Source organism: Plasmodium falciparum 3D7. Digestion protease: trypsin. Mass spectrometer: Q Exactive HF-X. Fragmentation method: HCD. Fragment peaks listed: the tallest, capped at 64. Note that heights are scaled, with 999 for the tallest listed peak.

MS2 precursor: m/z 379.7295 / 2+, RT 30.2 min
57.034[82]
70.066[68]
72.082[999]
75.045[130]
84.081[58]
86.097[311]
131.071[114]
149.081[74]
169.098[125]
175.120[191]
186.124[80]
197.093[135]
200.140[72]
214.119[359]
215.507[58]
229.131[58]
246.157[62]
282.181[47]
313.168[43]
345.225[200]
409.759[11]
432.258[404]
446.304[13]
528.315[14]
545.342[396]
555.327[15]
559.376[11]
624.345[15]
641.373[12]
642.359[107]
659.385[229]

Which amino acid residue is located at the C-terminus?
Arginine (R)

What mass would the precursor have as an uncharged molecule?
Multiplying (m/z − 1.00728) by 2 gives a neutral mass of 757.444 Da.

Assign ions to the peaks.
72.08 imm(V), 86.10 imm(L/I), 175.12 y1, 186.12 a2, 197.09 b2-NH3, 214.12 b2, 229.13 y2-NH3, 246.16 y2, 345.23 y3, 432.26 y4, 528.32 y5-NH3, 545.34 y5, 641.37 y6-H2O, 642.36 y6-NH3, 659.39 y6

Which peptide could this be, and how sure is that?
VNLSVAR [confident, 99%]

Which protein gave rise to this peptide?
40S ribosomal protein S25 (PF3D7_1421200, Q8ILN8), residues 70 to 76.

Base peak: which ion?
It is imm(V) at m/z 72.082: the immonium ion of valine.

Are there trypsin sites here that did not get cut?
No site was missed.

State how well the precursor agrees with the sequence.
The deviation from the calculated m/z of 379.7296 is -0.3 ppm.